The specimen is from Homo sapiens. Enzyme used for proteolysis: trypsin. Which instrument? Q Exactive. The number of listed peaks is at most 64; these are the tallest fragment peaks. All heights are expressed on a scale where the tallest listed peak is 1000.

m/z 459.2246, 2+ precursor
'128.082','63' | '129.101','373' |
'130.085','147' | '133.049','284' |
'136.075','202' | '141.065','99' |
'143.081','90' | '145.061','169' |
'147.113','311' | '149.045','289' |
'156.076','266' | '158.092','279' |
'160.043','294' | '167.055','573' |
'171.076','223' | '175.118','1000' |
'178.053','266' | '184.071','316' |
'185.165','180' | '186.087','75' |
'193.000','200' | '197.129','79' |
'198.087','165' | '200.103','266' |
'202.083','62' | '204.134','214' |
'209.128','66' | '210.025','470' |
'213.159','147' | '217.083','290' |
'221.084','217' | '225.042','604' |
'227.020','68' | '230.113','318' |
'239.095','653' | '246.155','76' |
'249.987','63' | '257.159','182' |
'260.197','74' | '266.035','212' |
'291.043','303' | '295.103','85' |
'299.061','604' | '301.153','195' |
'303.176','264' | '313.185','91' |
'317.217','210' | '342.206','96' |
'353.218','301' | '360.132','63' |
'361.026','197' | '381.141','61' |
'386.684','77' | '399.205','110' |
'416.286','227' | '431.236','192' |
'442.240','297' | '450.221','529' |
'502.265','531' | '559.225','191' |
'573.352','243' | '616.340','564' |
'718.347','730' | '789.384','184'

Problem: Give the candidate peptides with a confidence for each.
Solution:
* QASEAQQR	secure

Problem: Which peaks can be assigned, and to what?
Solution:
- 175.118: y1
- 718.347: y6
- 450.221: precursor-H2O^2+
- 158.092: y1-NH3
- 200.103: b2
- 303.176: y2
- 431.236: y3
- 789.384: y7
- 386.684: y7-NH3^2+

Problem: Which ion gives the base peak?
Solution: m/z 175.118: y1, the last residue (R), charge 1+.

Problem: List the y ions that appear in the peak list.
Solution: y1, y2, y3, y6 and y7.

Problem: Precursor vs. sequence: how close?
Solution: Error in ppm: -1.8 (calculated m/z 459.2254).